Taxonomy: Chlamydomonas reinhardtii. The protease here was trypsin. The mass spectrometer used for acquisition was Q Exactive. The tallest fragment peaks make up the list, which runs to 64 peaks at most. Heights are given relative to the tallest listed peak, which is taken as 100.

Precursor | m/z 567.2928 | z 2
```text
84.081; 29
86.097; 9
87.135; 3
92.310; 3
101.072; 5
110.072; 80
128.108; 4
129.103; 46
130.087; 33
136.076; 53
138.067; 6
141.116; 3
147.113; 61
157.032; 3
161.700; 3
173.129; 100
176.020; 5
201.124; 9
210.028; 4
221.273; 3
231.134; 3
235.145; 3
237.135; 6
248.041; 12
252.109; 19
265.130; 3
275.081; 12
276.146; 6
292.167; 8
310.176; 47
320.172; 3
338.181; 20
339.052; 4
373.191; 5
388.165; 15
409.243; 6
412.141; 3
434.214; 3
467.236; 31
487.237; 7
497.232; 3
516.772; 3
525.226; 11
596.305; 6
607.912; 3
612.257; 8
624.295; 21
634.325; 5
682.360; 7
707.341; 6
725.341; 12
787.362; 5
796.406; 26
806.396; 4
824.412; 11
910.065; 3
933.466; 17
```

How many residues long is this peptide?
9 residues.

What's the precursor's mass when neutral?
Taking the proton mass 1.00728 off the m/z and then multiplying by 2 gives 1132.571 Da.

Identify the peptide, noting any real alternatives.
{"TVHNC(+57.02)LVYK": "99%"}

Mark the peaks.
147.113 y1 +K, 310.176 y2 +Y, 409.243 y3 +V, 682.360 y5 +C(+57.02)L, 796.406 y6 +N, 933.466 y7 +H, 467.236 y7^2+, 516.772 y8^2+ +V, 201.124 b2 +TV, 338.181 b3 +H, 612.257 b5 +NC(+57.02), 725.341 b6 +L, 824.412 b7 +V, 129.103 y1-H2O, 130.087 y1-NH3, 292.167 y2-H2O, 320.172 b3-H2O, 434.214 b4-H2O, 806.396 b7-H2O, 173.129 a2, 237.135 internal VH, 252.109 internal HN, 275.081 internal NC(+57.02), 373.191 internal C(+57.02)LV, 388.165 internal NC(+57.02)L, 412.141 internal HNC(+57.02), 487.237 internal NC(+57.02)LV, 525.226 internal HNC(+57.02)L, 84.081 imm. K-NH3, 86.097 imm. L/I, 110.072 imm. H, 136.076 imm. Y